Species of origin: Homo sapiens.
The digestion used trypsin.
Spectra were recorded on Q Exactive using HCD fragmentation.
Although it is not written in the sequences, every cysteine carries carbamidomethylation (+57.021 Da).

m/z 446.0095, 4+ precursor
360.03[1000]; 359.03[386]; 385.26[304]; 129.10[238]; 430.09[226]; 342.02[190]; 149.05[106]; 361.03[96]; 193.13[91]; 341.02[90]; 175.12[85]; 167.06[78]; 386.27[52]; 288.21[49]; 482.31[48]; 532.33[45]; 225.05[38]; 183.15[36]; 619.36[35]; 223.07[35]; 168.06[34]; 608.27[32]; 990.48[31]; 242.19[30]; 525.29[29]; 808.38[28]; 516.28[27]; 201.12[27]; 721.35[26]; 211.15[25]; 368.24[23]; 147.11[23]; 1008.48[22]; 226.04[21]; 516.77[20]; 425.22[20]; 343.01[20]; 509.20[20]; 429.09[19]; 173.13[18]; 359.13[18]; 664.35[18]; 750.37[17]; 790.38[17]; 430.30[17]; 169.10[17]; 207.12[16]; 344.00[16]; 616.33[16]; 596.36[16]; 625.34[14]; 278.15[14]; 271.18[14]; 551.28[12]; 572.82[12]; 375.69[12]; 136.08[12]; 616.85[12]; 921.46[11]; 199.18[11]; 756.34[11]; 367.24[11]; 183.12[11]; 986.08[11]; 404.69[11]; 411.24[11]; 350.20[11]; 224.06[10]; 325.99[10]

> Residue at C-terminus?
Arginine (R).

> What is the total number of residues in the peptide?
It has 15 residues.

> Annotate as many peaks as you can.
175.12 y1
288.21 y2
385.26 y3
193.13 y3 2+
532.33 y4
619.36 y5
242.19 b2
750.37 b6
375.69 b6 2+
425.22 b7 2+
525.29 b9 2+
625.34 b11 2+
271.18 y2-NH3
368.24 y3-NH3
516.28 b9-H2O 2+
516.77 b9-NH3 2+
572.82 b10-H2O 2+
616.33 b11-H2O 2+
509.20 int PCNH
721.35 int PCNHVL

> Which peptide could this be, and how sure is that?
1. IKPCNHVLSLSFPIR: 0.99

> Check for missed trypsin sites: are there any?
Missed cleavages: none.